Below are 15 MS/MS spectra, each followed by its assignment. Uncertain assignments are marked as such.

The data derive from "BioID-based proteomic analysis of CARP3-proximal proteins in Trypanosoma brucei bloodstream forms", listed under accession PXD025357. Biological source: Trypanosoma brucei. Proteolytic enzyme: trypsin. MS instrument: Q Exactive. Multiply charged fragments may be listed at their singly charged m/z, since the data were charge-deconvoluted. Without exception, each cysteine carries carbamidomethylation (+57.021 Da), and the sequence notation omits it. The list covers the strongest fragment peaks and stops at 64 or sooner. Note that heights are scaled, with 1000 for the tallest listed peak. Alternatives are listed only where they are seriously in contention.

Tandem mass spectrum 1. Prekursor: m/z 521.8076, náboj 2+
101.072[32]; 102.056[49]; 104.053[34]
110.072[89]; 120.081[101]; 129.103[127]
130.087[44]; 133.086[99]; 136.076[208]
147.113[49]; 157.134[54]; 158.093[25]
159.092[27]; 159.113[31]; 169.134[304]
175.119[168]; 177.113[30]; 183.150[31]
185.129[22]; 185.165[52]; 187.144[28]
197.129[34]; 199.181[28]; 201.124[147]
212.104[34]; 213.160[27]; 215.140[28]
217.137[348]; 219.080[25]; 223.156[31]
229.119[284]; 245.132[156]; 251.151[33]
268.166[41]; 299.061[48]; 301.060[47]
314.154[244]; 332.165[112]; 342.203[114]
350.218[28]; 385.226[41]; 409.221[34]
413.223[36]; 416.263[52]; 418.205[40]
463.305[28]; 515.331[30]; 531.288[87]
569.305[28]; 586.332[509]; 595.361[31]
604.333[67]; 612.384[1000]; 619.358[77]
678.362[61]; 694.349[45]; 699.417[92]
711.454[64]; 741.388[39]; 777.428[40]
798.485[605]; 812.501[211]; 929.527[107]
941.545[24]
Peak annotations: {"y1 +R": 175.119, "y4 +ALG": 416.263, "y5 +V": 515.331, "y6 +P": 612.384, "y7 +V": 711.454, "y8 +S": 798.485, "y9 +M": 929.527, "b2 +IM": 245.132, "b3 +S": 332.165, "y1-NH3": 158.093, "y6-NH3": 595.361, "b3-H2O": 314.154, "b4-H2O": 413.223, "a2": 217.137, "internal-AL-CO": 157.134, "internal-VP-CO": 169.134, "internal-AL": 185.129, "internal-VP": 197.129, "internal-MS": 219.080, "internal-PVA": 268.166, "immonium M": 104.053}
Rank 1: IMSVPVALGR
Estimated confidence: confident, 99%
Competing matches: -

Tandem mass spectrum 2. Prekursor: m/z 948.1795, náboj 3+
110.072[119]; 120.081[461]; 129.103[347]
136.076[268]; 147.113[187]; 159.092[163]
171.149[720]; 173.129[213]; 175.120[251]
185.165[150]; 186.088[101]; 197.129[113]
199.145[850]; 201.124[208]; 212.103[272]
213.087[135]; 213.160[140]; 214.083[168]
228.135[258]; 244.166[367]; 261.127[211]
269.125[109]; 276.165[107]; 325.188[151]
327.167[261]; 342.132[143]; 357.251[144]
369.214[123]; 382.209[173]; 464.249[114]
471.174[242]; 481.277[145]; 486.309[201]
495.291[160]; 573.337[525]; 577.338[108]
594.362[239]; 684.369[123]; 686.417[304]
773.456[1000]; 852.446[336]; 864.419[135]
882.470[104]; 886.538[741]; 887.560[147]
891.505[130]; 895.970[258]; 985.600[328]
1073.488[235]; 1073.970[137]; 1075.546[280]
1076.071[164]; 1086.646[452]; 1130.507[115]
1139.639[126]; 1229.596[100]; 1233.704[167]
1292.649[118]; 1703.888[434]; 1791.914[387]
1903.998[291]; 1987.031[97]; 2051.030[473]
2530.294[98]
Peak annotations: {"y1 +K": 147.113, "y2 +P": 244.166, "y5 +GGK": 486.309, "y6 +S": 573.337, "y7 +L": 686.417, "y8 +S": 773.456, "y9 +L": 886.538, "y10 +V": 985.600, "y11 +T": 1086.646, "y12 +F": 1233.704, "y16": 1703.888, "y16²⁺": 852.446, "y17²⁺ +S": 895.970, "y18 +L": 1903.998, "y19 +M[+15.9949]": 2051.030, "y20²⁺ +V": 1075.546, "b2 +VV": 199.145, "b11": 1139.639, "y1-H2O": 129.103, "y19-CH4SO": 1987.031, "a2": 171.149, "internal-LS-CO": 173.129, "internal-VL-CO": 185.165, "internal-LS": 201.124, "internal-PN": 212.103, "internal-PD": 213.087, "internal-VL": 213.160, "internal-NL": 228.135, "internal-M[+15.9949]L": 261.127, "internal-GPN": 269.125, "internal-PNL": 325.188, "internal-PDE": 342.132, "internal-LGPN": 382.209, "internal-PDEE": 471.174, "immonium F": 120.081}
Rank 1: VVLGPNLVM[+15.9949]LSPDEEFTVLSLSGGKPK
Estimated confidence: confident, 99%
Competing matches: -

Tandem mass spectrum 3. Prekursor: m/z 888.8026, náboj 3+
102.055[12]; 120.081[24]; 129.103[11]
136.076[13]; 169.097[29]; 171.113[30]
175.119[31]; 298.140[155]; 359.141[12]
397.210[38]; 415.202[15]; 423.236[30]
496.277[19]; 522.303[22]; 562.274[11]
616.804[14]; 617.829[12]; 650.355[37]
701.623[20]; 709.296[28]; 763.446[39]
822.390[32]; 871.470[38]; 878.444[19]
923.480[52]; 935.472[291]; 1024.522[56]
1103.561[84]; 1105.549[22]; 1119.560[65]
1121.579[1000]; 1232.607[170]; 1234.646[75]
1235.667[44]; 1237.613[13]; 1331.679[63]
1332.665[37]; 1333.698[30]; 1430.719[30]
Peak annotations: {"y1 +R": 175.119, "y3 +FT": 423.236, "y4 +V": 522.303, "y5 +Q": 650.355, "y6 +L": 763.446, "y7 +C": 923.480, "y8 +T": 1024.522, "y9 +P": 1121.579, "y10 +I": 1234.646, "y10²⁺": 617.829, "b4": 415.202, "b5 +F": 562.274, "b6 +M[+15.9949]": 709.296, "b7 +L": 822.390, "b8 +L": 935.472, "b10 +PA": 1103.561, "b11 +E": 1232.607, "b12 +V": 1331.679, "b13 +V": 1430.719, "b8-CH4SO": 871.470, "internal-PA": 169.097, "internal-PAE": 298.140, "internal-PTC": 359.141, "internal-PAEV": 397.210, "internal-PAEVV": 496.277, "immonium E": 102.055, "immonium F": 120.081, "immonium Y": 136.076}
Rank 1: GPPYFM[+15.9949]LLPAEVVIPTCLQVFTR
Estimated confidence: confident, 99%
Competing matches: -

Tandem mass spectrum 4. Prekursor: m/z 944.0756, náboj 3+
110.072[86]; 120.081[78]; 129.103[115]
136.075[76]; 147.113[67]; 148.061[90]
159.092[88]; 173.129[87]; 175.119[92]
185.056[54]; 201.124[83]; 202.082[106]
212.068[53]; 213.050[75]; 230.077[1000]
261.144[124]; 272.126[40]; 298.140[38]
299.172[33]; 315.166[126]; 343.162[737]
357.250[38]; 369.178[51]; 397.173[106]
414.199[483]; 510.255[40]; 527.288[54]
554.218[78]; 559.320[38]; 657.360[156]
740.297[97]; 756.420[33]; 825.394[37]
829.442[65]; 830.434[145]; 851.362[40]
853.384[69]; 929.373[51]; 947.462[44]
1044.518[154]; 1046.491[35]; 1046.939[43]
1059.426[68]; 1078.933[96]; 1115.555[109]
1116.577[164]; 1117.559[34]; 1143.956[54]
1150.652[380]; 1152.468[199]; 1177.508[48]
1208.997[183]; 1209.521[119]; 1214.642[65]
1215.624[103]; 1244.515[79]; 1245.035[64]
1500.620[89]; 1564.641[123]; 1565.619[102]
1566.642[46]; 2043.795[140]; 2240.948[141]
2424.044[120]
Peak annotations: {"y1 +E": 148.061, "y2 +L": 261.144, "y14": 1564.641, "y15²⁺ +H": 851.362, "y19²⁺": 1059.426, "y20²⁺ +W": 1152.468, "y21²⁺ +L": 1208.997, "y22²⁺ +A": 1244.515, "b2 +DN": 230.077, "b3 +L": 343.162, "b4 +A": 414.199, "b5 +L": 527.288, "b15²⁺": 853.384, "y20-NH3²⁺": 1143.956, "b2-H2O": 212.068, "b2-NH3": 213.050, "b4-NH3": 397.173, "b5-NH3": 510.255, "b22-NH3": 2424.044, "a2": 202.082, "a3": 315.166, "internal-NLA": 299.172, "immonium H": 110.072, "immonium W": 159.092}
Rank 1: DNLALWTEDAHPEGRDDGTAM[+15.9949]EELE
Estimated confidence: fairly confident, 90%
Competing matches: -

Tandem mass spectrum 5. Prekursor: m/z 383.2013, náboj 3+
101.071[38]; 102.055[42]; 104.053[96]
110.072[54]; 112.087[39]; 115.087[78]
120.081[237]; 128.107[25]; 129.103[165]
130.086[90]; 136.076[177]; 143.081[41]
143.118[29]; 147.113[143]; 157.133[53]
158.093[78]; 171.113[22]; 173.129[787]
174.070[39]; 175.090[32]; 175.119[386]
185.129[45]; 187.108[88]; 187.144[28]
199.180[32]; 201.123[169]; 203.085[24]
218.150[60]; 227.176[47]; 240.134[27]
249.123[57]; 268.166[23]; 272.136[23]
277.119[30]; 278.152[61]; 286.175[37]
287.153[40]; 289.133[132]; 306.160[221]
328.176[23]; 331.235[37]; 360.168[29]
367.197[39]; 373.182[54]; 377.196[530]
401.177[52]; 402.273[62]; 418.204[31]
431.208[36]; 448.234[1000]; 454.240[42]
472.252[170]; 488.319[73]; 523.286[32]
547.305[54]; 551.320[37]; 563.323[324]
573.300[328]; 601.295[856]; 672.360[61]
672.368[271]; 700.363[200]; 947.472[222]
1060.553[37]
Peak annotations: {"y1 +R": 175.119, "y2 +M": 306.160, "y3 +A": 377.196, "y4 +A": 448.234, "y5 +V": 547.305, "y8 +RDE": 947.472, "y9 +I": 1060.553, "b2 +SI": 201.123, "b4 +RD": 472.252, "b5 +E": 601.295, "b6 +V": 700.363, "y1-NH3": 158.093, "y2-NH3": 289.133, "y3-NH3": 360.168, "y4-NH3": 431.208, "b4-H2O": 454.240, "a2": 173.129, "a5": 573.300, "a6": 672.368, "internal-AA-CO": 115.087, "internal-AA": 143.081, "internal-VA-CO": 143.118, "internal-VA": 171.113, "internal-AM-CO": 175.090, "internal-AM": 203.085, "internal-RD": 272.136, "internal-RDE": 401.177, "immonium E": 102.055, "immonium M": 104.053, "immonium R-NH3": 112.087}
Rank 1: SIRDEVAAMR
Estimated confidence: confident, 99%
Competing matches: -

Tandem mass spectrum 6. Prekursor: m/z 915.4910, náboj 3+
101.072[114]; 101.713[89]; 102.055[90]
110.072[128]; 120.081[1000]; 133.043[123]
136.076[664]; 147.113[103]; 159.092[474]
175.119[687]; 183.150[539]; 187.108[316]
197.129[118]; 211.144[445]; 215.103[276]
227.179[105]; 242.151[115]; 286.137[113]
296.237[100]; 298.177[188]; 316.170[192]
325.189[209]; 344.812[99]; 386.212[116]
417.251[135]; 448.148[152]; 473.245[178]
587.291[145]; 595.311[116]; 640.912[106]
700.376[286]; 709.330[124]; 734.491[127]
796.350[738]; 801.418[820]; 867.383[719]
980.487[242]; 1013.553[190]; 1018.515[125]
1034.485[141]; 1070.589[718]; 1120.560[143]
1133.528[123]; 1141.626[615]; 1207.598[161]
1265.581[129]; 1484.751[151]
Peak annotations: {"y1 +R": 175.119, "y3 +PN": 386.212, "y4 +S": 473.245, "y5 +N": 587.291, "y6 +L": 700.376, "y7 +T": 801.418, "y10 +GVI": 1070.589, "y11 +A": 1141.626, "b3 +MAL": 316.170, "b10": 1034.485, "b11 +V": 1133.528, "internal-IAG": 242.151, "immonium Q": 101.072, "immonium F": 120.081}
Rank 1: MALSTLSDSQVFPLIAGVITLNSPNR
Estimated confidence: fairly confident, 90%
Competing matches: -

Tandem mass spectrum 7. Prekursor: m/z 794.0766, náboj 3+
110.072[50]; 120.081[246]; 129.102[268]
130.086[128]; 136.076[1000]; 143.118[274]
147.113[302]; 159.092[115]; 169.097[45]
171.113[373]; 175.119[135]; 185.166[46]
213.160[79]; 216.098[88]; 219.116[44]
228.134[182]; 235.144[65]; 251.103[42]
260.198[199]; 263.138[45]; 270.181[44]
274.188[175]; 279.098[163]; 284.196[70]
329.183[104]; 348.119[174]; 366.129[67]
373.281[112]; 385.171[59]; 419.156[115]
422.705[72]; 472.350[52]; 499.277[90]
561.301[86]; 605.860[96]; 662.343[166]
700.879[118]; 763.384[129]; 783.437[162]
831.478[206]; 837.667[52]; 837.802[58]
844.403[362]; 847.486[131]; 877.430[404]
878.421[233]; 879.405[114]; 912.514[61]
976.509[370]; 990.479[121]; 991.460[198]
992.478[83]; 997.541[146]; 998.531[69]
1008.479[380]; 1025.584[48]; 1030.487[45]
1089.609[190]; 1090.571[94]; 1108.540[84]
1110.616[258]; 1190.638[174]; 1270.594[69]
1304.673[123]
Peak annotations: {"y1 +R": 175.119, "y2 +V": 274.188, "y5 +TGE": 561.301, "y6 +T": 662.343, "y7 +T": 763.384, "y8 +N": 877.430, "y9 +M": 1008.479, "y11 +YV": 1270.594, "b3 +GVI": 270.181, "b10": 997.541, "b10²⁺": 499.277, "b11 +I": 1110.616, "y9-H2O": 990.479, "y9-NH3": 991.460, "a2": 129.102, "internal-VIA": 284.196, "immonium Y": 136.076}
Rank 1: GVIALDKNEGIYVMNTTTGEVR
Estimated confidence: fairly confident, 90%
Competing matches: -

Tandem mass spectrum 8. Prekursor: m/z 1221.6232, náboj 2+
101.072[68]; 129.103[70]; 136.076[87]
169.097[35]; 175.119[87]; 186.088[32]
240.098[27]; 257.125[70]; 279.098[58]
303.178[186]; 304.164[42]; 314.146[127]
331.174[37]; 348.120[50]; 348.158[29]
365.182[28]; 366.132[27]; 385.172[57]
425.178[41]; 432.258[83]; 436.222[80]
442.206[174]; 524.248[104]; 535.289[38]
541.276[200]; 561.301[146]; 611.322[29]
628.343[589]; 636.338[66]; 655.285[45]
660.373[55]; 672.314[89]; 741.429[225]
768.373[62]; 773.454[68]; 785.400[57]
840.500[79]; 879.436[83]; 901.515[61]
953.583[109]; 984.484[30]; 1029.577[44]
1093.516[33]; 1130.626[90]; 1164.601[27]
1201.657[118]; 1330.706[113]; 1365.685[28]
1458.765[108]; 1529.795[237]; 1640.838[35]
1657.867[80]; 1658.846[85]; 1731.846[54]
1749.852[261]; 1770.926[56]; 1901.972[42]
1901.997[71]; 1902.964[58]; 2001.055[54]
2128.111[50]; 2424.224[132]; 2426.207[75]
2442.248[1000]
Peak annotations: {"y1 +R": 175.119, "y2 +E": 304.164, "y3 +K": 432.258, "y4 +E": 561.301, "y5 +V": 660.373, "y6 +L": 773.454, "y7 +Q": 901.515, "y8 +Q": 1029.577, "y9 +T": 1130.626, "y10 +A": 1201.657, "y11 +E": 1330.706, "y12 +Q": 1458.765, "y13 +A": 1529.795, "y14 +Q": 1657.867, "y15 +L": 1770.926, "y16 +M": 1901.972, "y17 +V": 2001.055, "y20²⁺ +AQQ": 1164.601, "b2 +NA": 186.088, "b3 +Q": 314.146, "b4 +Q": 442.206, "b5 +V": 541.276, "b6 +M": 672.314, "b7 +L": 785.400, "b9 +QA": 984.484, "y14-NH3": 1640.838, "b4-NH3": 425.178, "b5-NH3": 524.248, "b6-NH3": 655.285, "b7-NH3": 768.373, "precursor": 2442.248, "immonium Q": 101.072, "y16 iso1": 1902.964}
Rank 1: NAQQVMLQAQEATQQLVEKER
Estimated confidence: confident, 99%
Competing matches: -

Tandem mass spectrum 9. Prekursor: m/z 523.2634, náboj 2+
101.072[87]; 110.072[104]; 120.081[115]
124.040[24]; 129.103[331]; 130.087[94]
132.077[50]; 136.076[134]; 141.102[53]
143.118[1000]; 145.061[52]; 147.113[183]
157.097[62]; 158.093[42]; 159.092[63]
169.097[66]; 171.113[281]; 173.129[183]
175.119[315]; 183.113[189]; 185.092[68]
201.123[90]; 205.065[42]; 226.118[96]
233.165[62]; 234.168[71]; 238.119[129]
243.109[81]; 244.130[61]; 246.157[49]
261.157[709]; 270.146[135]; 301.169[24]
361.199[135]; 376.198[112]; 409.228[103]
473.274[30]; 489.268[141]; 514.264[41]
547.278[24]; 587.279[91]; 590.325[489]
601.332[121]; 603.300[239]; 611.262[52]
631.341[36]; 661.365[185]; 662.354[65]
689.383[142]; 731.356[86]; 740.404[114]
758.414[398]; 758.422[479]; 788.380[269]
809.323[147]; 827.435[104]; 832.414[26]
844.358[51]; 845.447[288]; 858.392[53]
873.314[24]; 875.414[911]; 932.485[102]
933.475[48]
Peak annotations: {"y1 +R": 175.119, "y2 +W": 361.199, "y4 +NQ": 603.300, "y5 +Q": 731.356, "y6 +G": 788.380, "y7 +S": 875.414, "b2 +GI": 171.113, "y1-NH3": 158.093, "y7-NH3": 858.392, "a2": 143.118, "immonium Q": 101.072, "immonium W": 159.092}
Rank 1: GISGQNQWR
Estimated confidence: confident, 99%
Competing matches: -

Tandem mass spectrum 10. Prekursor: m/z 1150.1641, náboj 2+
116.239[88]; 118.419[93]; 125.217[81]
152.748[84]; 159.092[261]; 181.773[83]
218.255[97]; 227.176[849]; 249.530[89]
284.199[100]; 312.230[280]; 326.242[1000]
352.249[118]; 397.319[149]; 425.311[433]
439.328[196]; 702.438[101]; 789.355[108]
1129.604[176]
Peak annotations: {"y6": 702.438, "b2 +IL": 227.176, "b3 +V": 326.242, "b4 +V": 425.311, "a4": 397.319, "internal-LVV": 312.230}
Rank 1: ILVVLGPVGDTSVLM[+15.9949]SLDLLTK
Estimated confidence: tentative, 60%
Competing matches: -

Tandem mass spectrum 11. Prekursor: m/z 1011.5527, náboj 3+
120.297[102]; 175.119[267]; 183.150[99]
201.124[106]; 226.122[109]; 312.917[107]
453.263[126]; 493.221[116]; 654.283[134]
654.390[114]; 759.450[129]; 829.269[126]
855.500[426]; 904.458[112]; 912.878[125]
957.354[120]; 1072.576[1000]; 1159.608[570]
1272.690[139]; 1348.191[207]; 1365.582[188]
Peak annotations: {"y1 +R": 175.119, "y6": 759.450, "y9 +PTD": 1072.576, "y10 +S": 1159.608, "y11 +L": 1272.690, "b4": 453.263, "internal-LS": 201.124, "internal-PQNDAQ": 654.283}
Rank 1: EPILLLSLVEPQNDAQLSPTDMQILVR
Estimated confidence: tentative, 60%
Competing matches: -

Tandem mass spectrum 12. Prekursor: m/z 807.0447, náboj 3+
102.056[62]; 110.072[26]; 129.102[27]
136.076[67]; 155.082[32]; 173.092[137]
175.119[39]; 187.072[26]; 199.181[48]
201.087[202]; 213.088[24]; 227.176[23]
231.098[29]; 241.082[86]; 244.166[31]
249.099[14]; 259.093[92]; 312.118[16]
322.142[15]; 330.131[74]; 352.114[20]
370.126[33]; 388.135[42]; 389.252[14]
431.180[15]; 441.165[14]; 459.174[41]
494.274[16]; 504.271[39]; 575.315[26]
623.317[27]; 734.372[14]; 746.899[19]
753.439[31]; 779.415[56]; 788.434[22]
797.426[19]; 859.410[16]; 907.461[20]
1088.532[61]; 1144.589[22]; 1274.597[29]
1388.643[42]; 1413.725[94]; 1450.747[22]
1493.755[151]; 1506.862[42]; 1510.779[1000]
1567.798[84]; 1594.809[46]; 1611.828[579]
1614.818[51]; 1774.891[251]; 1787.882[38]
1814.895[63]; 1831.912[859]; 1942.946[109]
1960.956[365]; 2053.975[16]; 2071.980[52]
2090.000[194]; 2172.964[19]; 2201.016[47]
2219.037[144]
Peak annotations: {"y1 +R": 175.119, "y4 +VYG": 494.274, "y5 +E": 623.317, "y6 +R": 779.415, "y8²⁺ +LD": 504.271, "y9 +H": 1144.589, "y12 +PTA": 1413.725, "y13 +P": 1510.779, "y14 +T": 1611.828, "y15 +Y": 1774.891, "y16 +G": 1831.912, "y17 +E": 1960.956, "y18 +E": 2090.000, "y19 +E": 2219.037, "b2 +AE": 201.087, "b3 +E": 330.131, "b4 +E": 459.174, "y13-NH3": 1493.755, "y14-NH3": 1594.809, "y16-NH3": 1814.895, "y16-H2O²⁺": 907.461, "y17-H2O": 1942.946, "y18-H2O": 2071.980, "y19-H2O": 2201.016, "b3-H2O": 312.118, "b4-H2O": 441.165, "a2": 173.092, "a4": 431.180, "internal-EG": 187.072, "internal-EE-CO": 231.098, "internal-EE-H2O": 241.082, "internal-EE": 259.093, "internal-GYT": 322.142, "internal-EEE-H2O": 370.126, "internal-EEE": 388.135, "immonium E": 102.056, "immonium H": 110.072, "immonium Y": 136.076}
Rank 1: AEEEEGYTPPTAHLDREVYGR
Estimated confidence: confident, 99%
Competing matches: -

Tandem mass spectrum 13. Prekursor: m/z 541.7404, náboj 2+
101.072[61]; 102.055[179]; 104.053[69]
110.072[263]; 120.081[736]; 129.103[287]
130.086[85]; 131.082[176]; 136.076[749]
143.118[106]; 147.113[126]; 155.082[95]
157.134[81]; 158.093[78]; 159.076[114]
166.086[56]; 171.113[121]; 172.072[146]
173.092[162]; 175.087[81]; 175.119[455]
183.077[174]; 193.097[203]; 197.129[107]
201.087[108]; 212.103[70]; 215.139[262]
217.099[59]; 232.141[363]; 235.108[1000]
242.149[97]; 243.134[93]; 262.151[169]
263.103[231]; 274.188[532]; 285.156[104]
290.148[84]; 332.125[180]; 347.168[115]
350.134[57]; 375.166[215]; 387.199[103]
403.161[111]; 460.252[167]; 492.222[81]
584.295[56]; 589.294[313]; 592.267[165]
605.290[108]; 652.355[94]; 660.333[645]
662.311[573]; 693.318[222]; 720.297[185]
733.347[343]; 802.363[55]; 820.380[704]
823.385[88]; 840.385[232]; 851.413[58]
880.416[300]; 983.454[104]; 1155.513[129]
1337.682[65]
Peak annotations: {"y1 +R": 175.119, "y2 +V": 274.188, "y5 +SED": 605.290, "y6 +G": 662.311, "y7 +A": 733.347, "y8 +S": 820.380, "b2 +DF": 263.103, "b3 +S": 350.134, "y1-NH3": 158.093, "y8-H2O": 802.363, "b3-H2O": 332.125, "b4-H2O": 403.161, "a2": 235.108, "immonium E": 102.055, "immonium F": 120.081}
Rank 1: DFSAGSEDVR
Estimated confidence: confident, 99%
Competing matches: -

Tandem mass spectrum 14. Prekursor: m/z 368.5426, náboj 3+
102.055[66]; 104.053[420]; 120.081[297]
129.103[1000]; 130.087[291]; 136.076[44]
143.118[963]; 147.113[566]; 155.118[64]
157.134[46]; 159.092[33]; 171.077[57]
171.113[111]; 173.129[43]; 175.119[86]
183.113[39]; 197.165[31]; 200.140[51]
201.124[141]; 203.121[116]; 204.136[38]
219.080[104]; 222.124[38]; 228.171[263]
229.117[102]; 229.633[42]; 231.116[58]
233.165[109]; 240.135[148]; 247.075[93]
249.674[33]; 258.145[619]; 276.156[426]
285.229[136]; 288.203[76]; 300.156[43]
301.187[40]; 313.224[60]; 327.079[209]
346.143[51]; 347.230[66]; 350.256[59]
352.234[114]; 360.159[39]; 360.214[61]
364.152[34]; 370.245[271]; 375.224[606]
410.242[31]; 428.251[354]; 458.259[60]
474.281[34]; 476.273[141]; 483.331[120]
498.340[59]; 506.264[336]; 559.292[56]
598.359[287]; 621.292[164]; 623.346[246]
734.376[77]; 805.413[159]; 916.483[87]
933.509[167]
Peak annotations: {"y1 +K": 147.113, "y2 +E": 276.156, "y3 +V": 375.224, "y4 +M": 506.264, "y5 +D": 621.292, "y6 +L": 734.376, "y7 +A": 805.413, "y8 +K": 933.509, "b2 +GI": 171.113, "b4 +KA": 370.245, "b5 +L": 483.331, "b6 +D": 598.359, "y1-H2O": 129.103, "y1-NH3": 130.087, "y2-H2O": 258.145, "y8-NH3": 916.483, "b4-H2O": 352.234, "b5-H2O²⁺": 233.165, "a2": 143.118, "internal-KA": 200.140, "internal-LD-CO": 201.124, "internal-MV-CO": 203.121, "internal-DM-CO": 219.080, "internal-LD": 229.117, "internal-MV": 231.116, "internal-DM": 247.075, "internal-ALD": 300.156, "internal-IKA": 313.224, "internal-DMV": 346.143, "internal-LDM": 360.159, "internal-KALD": 428.251, "immonium E": 102.055, "immonium M": 104.053}
Rank 1: GIKALDMVEK
Estimated confidence: confident, 99%
Competing matches: -

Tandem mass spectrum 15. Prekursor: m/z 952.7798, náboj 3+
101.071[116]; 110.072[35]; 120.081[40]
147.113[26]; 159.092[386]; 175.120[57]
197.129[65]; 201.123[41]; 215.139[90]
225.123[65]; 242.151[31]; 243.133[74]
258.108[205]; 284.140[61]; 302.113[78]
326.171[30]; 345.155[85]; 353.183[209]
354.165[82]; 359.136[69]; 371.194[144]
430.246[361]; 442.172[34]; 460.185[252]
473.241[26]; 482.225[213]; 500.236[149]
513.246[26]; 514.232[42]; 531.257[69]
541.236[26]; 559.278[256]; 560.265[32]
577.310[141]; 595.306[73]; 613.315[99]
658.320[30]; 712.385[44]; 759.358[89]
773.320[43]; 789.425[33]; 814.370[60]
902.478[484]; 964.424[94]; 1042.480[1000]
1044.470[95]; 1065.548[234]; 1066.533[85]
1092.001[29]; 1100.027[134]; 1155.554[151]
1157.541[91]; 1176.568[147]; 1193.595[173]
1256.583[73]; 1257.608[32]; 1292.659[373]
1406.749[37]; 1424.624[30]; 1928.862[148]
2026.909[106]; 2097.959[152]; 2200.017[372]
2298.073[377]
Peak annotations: {"y1 +R": 175.120, "y5": 559.278, "y10": 1042.480, "y11 +L": 1155.554, "y15²⁺": 814.370, "y18²⁺ +AND": 964.424, "y19 +V": 2026.909, "y21²⁺ +TA": 1100.027, "y24²⁺ +DVV": 1256.583, "b3 +TGW": 345.155, "b4 +D": 460.185, "b6 +VV": 658.320, "b7 +T": 759.358, "b20": 2097.959, "b22 +AE": 2298.073, "b4-H2O": 442.172, "b5-H2O": 541.236, "internal-VT": 201.123, "internal-AVA": 242.151, "internal-GEA": 258.108, "internal-WD": 302.113, "internal-GWD": 359.136, "immonium H": 110.072, "immonium F": 120.081, "immonium W": 159.092}
Rank 1: TGWDVVTAVANDGFMHLPGEAEPSAER
Estimated confidence: fairly confident, 90%
Competing matches: -